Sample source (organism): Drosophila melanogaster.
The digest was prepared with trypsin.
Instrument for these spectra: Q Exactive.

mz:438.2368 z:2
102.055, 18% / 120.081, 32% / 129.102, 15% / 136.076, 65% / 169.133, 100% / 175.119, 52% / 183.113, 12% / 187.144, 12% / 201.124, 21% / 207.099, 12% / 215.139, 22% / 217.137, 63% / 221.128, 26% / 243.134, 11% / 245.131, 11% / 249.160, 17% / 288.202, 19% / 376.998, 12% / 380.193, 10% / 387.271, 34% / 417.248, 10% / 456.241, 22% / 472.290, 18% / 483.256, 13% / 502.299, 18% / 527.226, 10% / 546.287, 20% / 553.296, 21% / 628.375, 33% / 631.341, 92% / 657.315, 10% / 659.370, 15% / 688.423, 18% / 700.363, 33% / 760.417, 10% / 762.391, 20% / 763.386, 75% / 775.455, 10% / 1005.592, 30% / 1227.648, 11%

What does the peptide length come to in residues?
Residue count: 7.

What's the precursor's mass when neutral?
874.459 Da, the result of (m/z minus 1.00728) times 2.

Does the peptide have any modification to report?
No, nothing to report.

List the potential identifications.
LMEDVLR
ID confidence: very high, 99%

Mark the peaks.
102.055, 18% E immonium / 120.081, 32% unknown / 129.102, 15% unknown / 136.076, 65% unknown / 169.133, 100% unknown / 175.119, 52% y1 / 183.113, 12% unknown / 187.144, 12% unknown / 201.124, 21% unknown / 207.099, 12% unknown / 215.139, 22% unknown / 217.137, 63% a2 / 221.128, 26% unknown / 243.134, 11% unknown / 245.131, 11% b2 / 249.160, 17% unknown / 288.202, 19% y2 / 376.998, 12% unknown / 380.193, 10% unknown / 387.271, 34% y3 / 417.248, 10% unknown / 456.241, 22% unknown / 472.290, 18% unknown / 483.256, 13% unknown / 502.299, 18% y4 / 527.226, 10% unknown / 546.287, 20% unknown / 553.296, 21% unknown / 628.375, 33% unknown / 631.341, 92% y5 / 657.315, 10% unknown / 659.370, 15% unknown / 688.423, 18% unknown / 700.363, 33% unknown / 760.417, 10% unknown / 762.391, 20% y6 / 763.386, 75% unknown / 775.455, 10% unknown / 1005.592, 30% unknown / 1227.648, 11% unknown

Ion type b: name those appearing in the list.
b2.